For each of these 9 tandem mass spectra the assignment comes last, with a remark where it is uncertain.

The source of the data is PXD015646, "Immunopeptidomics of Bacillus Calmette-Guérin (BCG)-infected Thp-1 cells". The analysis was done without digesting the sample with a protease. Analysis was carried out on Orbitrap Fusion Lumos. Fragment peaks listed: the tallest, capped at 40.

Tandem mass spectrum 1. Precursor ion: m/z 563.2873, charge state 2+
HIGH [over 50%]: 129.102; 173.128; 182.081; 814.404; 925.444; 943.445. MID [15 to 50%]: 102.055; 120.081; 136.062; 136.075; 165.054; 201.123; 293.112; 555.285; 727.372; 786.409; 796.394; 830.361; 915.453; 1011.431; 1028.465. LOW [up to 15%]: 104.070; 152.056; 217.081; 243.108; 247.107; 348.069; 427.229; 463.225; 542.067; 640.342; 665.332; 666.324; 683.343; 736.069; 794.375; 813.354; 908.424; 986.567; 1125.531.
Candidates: no confident match

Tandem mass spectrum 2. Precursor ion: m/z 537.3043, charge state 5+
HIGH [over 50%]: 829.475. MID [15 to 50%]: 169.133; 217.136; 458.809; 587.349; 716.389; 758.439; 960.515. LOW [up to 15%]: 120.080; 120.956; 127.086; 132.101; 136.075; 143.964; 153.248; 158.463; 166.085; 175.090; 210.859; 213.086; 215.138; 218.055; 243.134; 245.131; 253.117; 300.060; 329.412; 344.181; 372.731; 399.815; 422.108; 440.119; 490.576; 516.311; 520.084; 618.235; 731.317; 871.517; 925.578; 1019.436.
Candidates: unassigned

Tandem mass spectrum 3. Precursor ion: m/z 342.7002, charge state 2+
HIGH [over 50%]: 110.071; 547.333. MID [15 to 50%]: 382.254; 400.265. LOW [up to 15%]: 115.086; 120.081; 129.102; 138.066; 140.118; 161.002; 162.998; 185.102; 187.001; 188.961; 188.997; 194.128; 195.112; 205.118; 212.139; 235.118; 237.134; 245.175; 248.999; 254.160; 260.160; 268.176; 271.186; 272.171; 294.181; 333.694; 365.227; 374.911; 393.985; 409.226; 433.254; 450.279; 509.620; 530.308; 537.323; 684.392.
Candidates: none found

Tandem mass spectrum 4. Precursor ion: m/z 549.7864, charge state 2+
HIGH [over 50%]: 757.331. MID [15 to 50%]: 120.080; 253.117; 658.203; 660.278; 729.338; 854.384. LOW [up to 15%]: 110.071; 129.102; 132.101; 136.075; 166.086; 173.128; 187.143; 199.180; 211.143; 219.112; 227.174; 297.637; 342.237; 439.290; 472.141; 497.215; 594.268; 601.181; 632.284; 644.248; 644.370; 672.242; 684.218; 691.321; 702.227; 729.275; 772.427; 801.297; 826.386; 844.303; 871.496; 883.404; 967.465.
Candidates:
1. IMHDYPPLL (confidence 90%)
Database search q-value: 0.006; Order taken from the database: I1-D4
Fragment ions:
- imm(H), 110.071
- y1, 132.101
- imm(Y), 136.075
- int(PL), 211.143
- y2-H2O, 227.174
- y3, 342.237
- y4, 439.290
- b4, 497.215
- a5, 632.284
- b5, 660.278
- a6, 729.338
- b6, 757.331
- a7, 826.386
- b7, 854.384
- b8, 967.465

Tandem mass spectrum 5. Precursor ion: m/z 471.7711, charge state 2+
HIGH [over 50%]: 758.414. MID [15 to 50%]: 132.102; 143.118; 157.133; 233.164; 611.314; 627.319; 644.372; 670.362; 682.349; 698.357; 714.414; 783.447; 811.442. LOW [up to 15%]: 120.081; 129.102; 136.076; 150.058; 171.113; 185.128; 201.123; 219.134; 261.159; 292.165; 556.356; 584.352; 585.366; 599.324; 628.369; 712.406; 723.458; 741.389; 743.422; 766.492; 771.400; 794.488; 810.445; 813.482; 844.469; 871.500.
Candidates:
1. ALNRNEIL (confidence 90%)
Order taken from the database: R4-E6
Fragment ions:
- y1, 132.102
- a2, 157.133
- b2, 185.128
- b4-H2O^2, 219.134
- y5, 644.372
- a6, 670.362
- b6, 698.357
- y6-NH3, 741.389
- y6, 758.414
- a7, 783.447
- b7, 811.442
- y7, 871.500

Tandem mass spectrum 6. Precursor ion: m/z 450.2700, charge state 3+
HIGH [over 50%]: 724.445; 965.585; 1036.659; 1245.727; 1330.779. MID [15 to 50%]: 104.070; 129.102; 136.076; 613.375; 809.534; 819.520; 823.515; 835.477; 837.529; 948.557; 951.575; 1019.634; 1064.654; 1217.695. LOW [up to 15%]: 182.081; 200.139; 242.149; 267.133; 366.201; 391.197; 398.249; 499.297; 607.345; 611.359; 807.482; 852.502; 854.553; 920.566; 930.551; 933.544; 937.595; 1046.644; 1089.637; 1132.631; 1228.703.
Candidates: no confident match

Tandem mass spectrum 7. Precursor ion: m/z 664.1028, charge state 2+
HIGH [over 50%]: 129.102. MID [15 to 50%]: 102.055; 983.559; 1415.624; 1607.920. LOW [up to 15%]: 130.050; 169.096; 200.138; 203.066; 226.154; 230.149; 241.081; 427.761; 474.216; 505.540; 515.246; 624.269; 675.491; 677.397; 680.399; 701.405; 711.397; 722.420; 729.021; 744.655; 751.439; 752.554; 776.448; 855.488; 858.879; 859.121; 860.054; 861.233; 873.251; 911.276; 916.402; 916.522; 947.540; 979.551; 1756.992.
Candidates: unassigned

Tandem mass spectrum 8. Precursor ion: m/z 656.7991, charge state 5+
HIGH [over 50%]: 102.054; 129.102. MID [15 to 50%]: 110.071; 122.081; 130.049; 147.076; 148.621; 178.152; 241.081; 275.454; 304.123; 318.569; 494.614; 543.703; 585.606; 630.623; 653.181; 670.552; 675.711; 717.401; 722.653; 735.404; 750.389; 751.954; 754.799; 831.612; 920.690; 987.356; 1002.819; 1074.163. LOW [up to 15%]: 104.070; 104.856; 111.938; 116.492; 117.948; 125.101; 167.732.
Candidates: not identified

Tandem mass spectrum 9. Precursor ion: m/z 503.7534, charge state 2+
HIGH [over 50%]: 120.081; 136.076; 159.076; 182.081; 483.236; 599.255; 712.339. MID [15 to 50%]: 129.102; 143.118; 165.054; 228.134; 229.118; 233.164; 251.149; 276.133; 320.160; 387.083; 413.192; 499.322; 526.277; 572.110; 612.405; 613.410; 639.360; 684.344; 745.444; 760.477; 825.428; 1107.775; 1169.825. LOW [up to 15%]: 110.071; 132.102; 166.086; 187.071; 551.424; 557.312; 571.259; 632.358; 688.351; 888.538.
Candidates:
1. DAFQHLIY (confidence 75%)
2. something unlisted (confidence 25%)
Fragment ions:
- imm(H), 110.071
- imm(F), 120.081
- imm(Y), 136.076
- a2, 159.076
- y1, 182.081
- b2, 187.071
- int(HL), 251.149
- int(FQ), 276.133
- int(FQH), 413.192
- int(FQHL), 526.277
- a5, 571.259
- b5, 599.255
- a6, 684.344
- b6, 712.339
- b7, 825.428